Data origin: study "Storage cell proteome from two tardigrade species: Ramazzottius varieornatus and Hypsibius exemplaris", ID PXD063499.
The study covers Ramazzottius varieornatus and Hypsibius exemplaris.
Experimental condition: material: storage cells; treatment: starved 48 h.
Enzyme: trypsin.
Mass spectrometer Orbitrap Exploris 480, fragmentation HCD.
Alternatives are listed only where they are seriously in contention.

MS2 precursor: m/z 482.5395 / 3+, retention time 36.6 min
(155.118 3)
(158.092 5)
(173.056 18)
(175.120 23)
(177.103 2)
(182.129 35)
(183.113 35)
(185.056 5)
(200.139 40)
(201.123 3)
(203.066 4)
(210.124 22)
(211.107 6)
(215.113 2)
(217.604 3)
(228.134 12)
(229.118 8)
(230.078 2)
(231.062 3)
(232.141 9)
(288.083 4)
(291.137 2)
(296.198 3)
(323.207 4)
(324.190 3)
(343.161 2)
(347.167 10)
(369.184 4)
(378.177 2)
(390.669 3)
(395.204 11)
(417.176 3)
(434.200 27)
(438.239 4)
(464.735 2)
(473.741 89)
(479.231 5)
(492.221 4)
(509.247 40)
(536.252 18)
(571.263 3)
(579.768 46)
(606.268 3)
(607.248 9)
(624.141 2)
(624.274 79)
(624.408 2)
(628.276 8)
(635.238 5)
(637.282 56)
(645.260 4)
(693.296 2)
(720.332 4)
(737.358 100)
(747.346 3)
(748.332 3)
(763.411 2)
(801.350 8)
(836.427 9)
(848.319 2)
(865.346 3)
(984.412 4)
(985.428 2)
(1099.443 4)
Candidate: GDDSNRYGFSGDR
Est. probability: 0.99
Modified residues: none; Molecular formula: C58H84N20O24; Calculated monoisotopic mass: 1444.5967 Da; Share of listed intensity explained: 29%; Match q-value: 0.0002; From protein: Uncharacterized protein (RvY_12594-1, A0A1D1VK14); Measured neutral mass: 1444.597 Da
Peak assignments: 175.120 [y(1)], 347.167 [y(3)], 434.200 [y(4)], 217.604 [y(4)^2], 291.137 [y(5)^2], 801.350 [y(7)], 479.231 [y(8)^2], 536.252 [y(9)^2], 579.768 [y(10)^2], 637.282 [y(11)^2], 173.056 [b(2)], 288.083 [b(3)], 645.260 [b(6)], 865.346 [b(8)], 1099.443 [b(10)], 158.092 [y(1)-17], 417.176 [y(4)-17], 628.276 [y(11)-18^2], 848.319 [b(8)-17]